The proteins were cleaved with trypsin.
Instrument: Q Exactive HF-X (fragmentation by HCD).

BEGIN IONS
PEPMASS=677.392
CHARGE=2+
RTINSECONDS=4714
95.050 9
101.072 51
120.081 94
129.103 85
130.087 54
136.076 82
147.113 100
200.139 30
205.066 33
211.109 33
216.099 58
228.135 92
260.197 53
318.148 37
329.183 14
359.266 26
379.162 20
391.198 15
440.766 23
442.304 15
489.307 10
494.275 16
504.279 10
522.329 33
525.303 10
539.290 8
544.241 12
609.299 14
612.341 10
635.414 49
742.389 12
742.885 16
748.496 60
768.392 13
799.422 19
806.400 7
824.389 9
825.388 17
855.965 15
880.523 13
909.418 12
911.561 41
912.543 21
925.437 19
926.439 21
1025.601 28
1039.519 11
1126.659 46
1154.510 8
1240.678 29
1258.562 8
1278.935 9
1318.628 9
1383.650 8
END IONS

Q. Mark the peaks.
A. y1 +K = 147.113, y2 +L = 260.197, y3 +V = 359.266, y4 +Y = 522.329, y5 +L = 635.414, y6 +I = 748.496, y7 +Y = 911.561, y8 +N = 1025.601, y9 +T = 1126.659, b2 +IN = 228.135, b3 +T = 329.183, y1-H2O = 129.103, y1-NH3 = 130.087, y10-NH3++ = 612.341, b2-NH3 = 211.109, a2 = 200.139, NT internal = 216.099, TNY internal = 379.162, NYI internal = 391.198, ILYV internal = 489.307, NYIL internal = 504.279, immonium Y = 136.076

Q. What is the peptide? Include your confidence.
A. INTNYILYVLK
Match probability: 0.99

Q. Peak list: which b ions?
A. b2 and b3.

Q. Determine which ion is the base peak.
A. The peak at m/z 147.113 is assigned to y1, which represents the last residue (K), charge 1+.

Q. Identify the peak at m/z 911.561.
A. Identity of m/z 911.561: y7 - the last 7 residues (YILYVLK), charge 1+.

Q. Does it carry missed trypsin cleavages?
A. Missed sites: 0.